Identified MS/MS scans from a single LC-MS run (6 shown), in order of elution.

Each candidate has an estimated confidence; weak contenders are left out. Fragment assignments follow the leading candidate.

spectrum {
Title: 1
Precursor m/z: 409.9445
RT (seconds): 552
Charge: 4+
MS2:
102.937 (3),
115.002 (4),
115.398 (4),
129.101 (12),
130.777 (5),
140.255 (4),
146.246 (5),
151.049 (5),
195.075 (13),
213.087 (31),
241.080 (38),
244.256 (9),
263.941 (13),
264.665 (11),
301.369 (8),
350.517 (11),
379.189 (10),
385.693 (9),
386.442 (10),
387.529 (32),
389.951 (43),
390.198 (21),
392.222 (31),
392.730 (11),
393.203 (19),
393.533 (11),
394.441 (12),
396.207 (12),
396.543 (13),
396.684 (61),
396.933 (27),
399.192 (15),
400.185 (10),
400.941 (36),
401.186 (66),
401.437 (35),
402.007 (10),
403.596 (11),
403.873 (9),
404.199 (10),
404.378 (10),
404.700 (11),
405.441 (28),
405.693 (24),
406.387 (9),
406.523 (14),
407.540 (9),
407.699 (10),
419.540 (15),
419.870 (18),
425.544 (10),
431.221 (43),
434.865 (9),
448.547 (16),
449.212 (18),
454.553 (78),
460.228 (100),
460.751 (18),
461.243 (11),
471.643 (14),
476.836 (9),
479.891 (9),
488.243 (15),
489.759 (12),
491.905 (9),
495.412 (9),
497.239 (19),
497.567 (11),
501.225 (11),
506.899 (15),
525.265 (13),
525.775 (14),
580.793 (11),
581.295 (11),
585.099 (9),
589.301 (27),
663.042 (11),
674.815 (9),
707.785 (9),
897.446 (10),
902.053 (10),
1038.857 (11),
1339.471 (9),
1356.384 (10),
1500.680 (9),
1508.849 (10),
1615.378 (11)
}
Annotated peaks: 392.22 y7++, 460.75 y8++ +H, 350.52 y9+++ +E, 589.30 y10++ +Q, 393.20 y10+++, 431.22 y11+++ +N, 460.23 y12+++ +S, 129.10 y1-H2O+, 580.79 y10-NH3++, 241.08 b2-H2O+, 405.44 precursor-H2O++++, 405.69 precursor-H2O++++ M+1, 581.30 y10-NH3++ M+1
Peptide matches:
1. EESNQEHPPGKQEK [0.90]
Precursor mass error: +0.0 ppm
Bond coverage: 6 of 13
Order not shown by the fragments: P8-K14

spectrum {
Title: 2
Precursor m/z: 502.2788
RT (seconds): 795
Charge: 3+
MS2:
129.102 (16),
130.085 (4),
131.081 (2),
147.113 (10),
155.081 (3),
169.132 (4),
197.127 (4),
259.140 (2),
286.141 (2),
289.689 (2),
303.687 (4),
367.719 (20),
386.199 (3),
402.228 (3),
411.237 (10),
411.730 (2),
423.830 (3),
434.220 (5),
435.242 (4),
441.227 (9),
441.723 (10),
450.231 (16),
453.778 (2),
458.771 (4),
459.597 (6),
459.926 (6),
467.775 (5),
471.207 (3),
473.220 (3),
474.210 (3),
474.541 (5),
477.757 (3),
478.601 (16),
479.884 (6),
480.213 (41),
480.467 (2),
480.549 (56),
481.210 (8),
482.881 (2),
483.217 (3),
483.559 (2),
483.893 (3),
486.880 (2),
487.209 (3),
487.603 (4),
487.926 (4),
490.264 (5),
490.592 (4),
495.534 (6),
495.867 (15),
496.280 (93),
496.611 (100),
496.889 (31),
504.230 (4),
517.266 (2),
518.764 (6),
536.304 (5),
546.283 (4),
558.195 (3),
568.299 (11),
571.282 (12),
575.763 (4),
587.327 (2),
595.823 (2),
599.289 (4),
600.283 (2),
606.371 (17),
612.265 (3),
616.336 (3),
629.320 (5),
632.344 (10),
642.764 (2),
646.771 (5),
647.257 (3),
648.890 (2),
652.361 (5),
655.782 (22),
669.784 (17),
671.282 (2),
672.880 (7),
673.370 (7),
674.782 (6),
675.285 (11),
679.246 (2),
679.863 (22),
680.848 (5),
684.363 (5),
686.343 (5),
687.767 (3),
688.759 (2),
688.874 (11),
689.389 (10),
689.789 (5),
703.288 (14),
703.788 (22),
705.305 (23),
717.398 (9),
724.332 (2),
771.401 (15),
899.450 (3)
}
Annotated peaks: 147.11 y1+ +K, 434.22 y4+ +TGE, 571.28 y5+ +H, 286.14 y5++, 684.36 y6+ +I, 771.40 y7+ +S, 386.20 y7++, 899.45 y8+ +Q, 450.23 y8++, 518.76 y9++ +H, 568.30 y10++ +V, 632.34 y11++ +K, 688.87 y12++ +L, 717.40 y13++ +G, 478.60 y13+++, 606.37 b6+, 303.69 b6++, 367.72 b7++ +Q, 411.24 b8++ +S, 467.78 b9++ +I, 536.30 b10++ +H, 679.86 b13++ +TGE, 129.10 y1-H2O+, 130.09 y1-NH3+, 441.23 y8-H2O++, 441.72 y8-NH3++, 402.23 b8-H2O++, 458.77 b9-H2O++, 496.28 precursor-H2O+++, 496.61 precursor-NH3+++
Peptide matches:
1. AGLKVHQSIHTGEK [0.99]
Precursor mass error: -0.8 ppm
Bond coverage: 11 of 13
Order not shown by the fragments: T11-E13

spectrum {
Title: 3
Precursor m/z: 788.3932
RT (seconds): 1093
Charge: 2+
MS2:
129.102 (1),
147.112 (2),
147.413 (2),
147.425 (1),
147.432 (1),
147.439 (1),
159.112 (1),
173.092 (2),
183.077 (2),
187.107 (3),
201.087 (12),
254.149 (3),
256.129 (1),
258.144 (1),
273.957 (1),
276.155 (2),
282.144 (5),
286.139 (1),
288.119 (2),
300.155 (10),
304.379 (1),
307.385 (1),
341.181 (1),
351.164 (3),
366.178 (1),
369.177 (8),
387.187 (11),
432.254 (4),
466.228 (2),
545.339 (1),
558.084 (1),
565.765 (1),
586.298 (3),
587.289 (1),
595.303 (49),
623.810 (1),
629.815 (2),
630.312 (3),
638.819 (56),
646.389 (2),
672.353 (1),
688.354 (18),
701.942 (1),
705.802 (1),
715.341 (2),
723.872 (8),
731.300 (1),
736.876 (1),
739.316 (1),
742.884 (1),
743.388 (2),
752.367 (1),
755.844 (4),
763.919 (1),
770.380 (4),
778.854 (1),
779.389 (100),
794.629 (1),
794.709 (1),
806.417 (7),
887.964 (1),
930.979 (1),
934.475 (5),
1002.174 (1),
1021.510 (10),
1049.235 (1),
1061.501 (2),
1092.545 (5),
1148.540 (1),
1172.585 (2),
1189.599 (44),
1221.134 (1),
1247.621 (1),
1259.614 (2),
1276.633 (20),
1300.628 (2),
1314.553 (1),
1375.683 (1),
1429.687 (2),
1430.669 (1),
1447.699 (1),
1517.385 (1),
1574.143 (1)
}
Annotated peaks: 147.11 y1+ +K, 276.16 y2+ +E, 432.25 y3+ +R, 545.34 y4+ +L, 646.39 y5+ +T, 806.42 y6+ +C(cam), 934.48 y7+ +Q, 1021.51 y8+ +S, 1092.55 y9+ +A, 1189.60 y10+ +P, 595.30 y10++, 1276.63 y11+ +S, 638.82 y11++, 688.35 y12++ +V, 723.87 y13++ +A, 201.09 b2+ +EA, 300.16 b3+ +V, 387.19 b4+ +S, 1300.63 b12+, 1429.69 b13+ +E, 715.34 b13++, 129.10 y1-H2O+, 258.14 y2-H2O+, 1172.59 y10-NH3+, 586.30 y10-H2O++, 1259.61 y11-NH3+, 629.82 y11-H2O++, 630.31 y11-NH3++, 183.08 b2-H2O+, 282.14 b3-H2O+, 369.18 b4-H2O+, 466.23 b5-H2O+, 173.09 a2+, 779.39 precursor-H2O++, 159.11 VS-CO internal, 187.11 VS internal, 256.13 SPA internal
Peptide matches:
1. EAVSPASQC(cam)TLREK [0.99]
Precursor mass error: -0.3 ppm
Bond coverage: 13 of 13
Order not shown by the fragments: none

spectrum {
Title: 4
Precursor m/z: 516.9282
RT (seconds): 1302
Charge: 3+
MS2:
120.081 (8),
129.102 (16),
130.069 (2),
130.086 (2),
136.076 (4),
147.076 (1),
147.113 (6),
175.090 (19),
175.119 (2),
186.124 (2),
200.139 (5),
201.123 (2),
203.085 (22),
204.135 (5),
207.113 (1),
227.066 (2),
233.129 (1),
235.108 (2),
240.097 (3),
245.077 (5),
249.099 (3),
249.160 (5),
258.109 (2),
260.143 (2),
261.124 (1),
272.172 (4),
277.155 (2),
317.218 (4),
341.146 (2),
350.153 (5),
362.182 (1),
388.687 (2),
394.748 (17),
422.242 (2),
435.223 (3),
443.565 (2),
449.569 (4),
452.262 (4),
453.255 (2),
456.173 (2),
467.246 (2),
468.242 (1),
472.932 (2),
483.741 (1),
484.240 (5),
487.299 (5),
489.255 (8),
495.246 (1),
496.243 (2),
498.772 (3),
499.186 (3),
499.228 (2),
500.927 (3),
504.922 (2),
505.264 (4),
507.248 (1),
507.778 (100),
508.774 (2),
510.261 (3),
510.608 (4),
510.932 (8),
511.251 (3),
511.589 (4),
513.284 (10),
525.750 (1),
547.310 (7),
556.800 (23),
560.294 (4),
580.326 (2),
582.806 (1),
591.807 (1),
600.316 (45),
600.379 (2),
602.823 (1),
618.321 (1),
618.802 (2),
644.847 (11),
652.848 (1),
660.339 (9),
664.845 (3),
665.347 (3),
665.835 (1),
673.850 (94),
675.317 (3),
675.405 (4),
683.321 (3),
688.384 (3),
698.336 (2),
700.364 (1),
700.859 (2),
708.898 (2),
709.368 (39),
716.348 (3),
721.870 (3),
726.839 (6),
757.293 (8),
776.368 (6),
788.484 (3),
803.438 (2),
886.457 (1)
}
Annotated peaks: 175.12 y1+ +R, 513.28 y9++, 556.80 y10++ +S, 600.32 y11++ +S, 673.85 y12++ +F, 449.57 y12+++, 709.37 y13++ +A, 203.09 b2+ +MA, 350.15 b3+ +F, 591.81 y11-NH3++, 664.85 y12-H2O++, 700.36 y13-H2O++, 700.86 y13-NH3++, 175.09 a2+, 511.25 precursor-NH3+++, 207.11 FS-CO internal, 235.11 FS internal, 120.08 imm F, 511.59 precursor-NH3+++ M+1, 665.35 y12-H2O++ M+1
Peptide matches:
1. MAFSSGSALTRHQR [0.90]
Precursor mass error: +0.0 ppm
Bond coverage: 6 of 13
Order not shown by the fragments: G6-Q13

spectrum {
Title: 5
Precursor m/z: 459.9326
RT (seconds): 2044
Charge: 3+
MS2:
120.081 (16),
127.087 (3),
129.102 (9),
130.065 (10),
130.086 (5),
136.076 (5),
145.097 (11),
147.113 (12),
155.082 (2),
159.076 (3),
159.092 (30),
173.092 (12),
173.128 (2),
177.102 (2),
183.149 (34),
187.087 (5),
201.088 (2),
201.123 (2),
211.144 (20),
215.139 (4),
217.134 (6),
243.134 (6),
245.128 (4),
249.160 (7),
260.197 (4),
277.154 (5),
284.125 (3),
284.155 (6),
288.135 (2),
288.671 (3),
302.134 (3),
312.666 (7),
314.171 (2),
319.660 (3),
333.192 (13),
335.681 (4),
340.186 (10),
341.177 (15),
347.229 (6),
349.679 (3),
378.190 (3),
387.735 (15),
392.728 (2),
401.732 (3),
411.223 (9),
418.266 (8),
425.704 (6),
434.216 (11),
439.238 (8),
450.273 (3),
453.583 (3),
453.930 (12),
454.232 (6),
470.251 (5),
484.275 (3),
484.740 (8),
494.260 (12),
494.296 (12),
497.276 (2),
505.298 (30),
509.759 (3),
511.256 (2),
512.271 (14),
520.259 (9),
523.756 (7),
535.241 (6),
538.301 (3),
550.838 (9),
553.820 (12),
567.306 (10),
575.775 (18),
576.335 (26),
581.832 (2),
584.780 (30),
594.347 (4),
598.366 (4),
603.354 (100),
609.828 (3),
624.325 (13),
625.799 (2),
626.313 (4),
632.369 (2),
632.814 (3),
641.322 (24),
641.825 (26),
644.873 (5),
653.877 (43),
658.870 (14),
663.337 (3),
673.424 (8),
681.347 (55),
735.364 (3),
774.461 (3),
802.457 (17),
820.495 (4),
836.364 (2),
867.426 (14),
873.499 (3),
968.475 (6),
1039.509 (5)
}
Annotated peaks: 147.11 y1+ +K, 260.20 y2+ +L, 347.23 y3+ +S, 418.27 y4+ +A, 505.30 y5+ +S, 576.34 y6+ +A, 288.67 y6++, 553.82 y11++, 603.35 y12++ +V, 653.88 y13++ +T, 173.09 b2+ +AT, 598.37 b6+, 802.46 b8+ +GF, 401.73 b8++, 873.50 b9+ +A, 129.10 y1-H2O+, 130.09 y1-NH3+, 201.12 y4-NH3++, 594.35 y12-H2O++, 644.87 y13-H2O++, 155.08 b2-H2O+, 392.73 b8-H2O++, 145.10 a2+, 774.46 a8+, 453.93 precursor-H2O+++, 120.08 imm F
Peptide matches:
1. ATVRLGGFASASLK [0.99]
Precursor mass error: -1.2 ppm
Bond coverage: 10 of 13
Order not shown by the fragments: R4-G6, G7-F8

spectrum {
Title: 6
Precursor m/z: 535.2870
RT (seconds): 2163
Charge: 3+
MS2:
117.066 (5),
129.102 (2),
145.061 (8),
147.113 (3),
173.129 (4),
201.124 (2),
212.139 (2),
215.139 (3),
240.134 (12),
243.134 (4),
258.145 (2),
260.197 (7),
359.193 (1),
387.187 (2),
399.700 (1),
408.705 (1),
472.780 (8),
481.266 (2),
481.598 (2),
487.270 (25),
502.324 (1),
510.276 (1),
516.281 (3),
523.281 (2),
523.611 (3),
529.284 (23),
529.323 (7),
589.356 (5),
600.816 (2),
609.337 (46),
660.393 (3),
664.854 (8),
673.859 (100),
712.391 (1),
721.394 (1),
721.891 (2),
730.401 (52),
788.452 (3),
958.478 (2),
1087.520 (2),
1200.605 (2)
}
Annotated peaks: 147.11 y1+ +K, 260.20 y2+ +L, 502.32 y4+ +LE, 589.36 y5+ +S, 660.39 y6+ +A, 788.45 y7+ +Q, 472.78 y8++ +R, 529.32 y9++ +L, 609.34 y10++ +C(cam), 673.86 y11++ +E, 730.40 y12++ +L, 487.27 y12+++, 516.28 y13+++ +S, 145.06 b2+ +GS, 258.15 b3+ +L, 387.19 b4+ +E, 408.71 b7++ +C(cam)LR, 129.10 y1-H2O+, 664.85 y11-H2O++, 721.39 y12-H2O++, 721.89 y12-NH3++, 240.13 b3-H2O+, 399.70 b7-H2O++, 117.07 a2+, 359.19 a4+, 529.28 precursor-H2O+++, 173.13 SL-CO internal, 201.12 SL internal, 215.14 LE-CO internal, 243.13 LE internal
Peptide matches:
1. GSLEC(cam)LRQASLELK [0.99]
Precursor mass error: -0.5 ppm
Bond coverage: 12 of 13
Order not shown by the fragments: L11-E12

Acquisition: Sample details: run type: standard. Peptide fragmentation: HCD. The sample consists of synthetic peptides.